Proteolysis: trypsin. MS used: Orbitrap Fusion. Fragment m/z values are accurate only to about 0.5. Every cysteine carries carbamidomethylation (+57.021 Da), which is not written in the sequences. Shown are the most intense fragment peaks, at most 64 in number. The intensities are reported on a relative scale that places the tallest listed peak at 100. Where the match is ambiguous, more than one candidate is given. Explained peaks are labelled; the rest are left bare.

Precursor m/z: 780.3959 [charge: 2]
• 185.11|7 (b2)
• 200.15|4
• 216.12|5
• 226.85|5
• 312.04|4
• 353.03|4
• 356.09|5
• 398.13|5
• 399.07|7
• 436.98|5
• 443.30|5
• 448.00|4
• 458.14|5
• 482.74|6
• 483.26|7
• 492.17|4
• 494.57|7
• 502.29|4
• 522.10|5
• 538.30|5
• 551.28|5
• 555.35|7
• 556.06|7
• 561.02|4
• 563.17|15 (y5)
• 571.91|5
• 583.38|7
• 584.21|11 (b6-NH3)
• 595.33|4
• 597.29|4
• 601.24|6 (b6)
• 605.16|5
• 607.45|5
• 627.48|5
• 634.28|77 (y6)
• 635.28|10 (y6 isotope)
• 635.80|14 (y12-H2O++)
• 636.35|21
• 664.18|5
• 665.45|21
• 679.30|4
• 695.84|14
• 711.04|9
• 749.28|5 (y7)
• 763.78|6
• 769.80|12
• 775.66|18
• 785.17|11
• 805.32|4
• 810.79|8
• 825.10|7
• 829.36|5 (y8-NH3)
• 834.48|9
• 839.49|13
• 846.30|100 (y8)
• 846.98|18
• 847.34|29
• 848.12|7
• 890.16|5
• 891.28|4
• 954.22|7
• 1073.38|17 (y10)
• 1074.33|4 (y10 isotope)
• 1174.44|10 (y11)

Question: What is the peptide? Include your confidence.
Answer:
  IASNTNIPDAPSGFR 0.99

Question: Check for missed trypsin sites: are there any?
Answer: Missed sites: 0.

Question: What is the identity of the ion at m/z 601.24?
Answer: mz=601.24; ion=b6; description=the first 6 residues (IASNTN), charge 1+

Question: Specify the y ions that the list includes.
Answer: y5, y6, y7, y8, y10 and y11.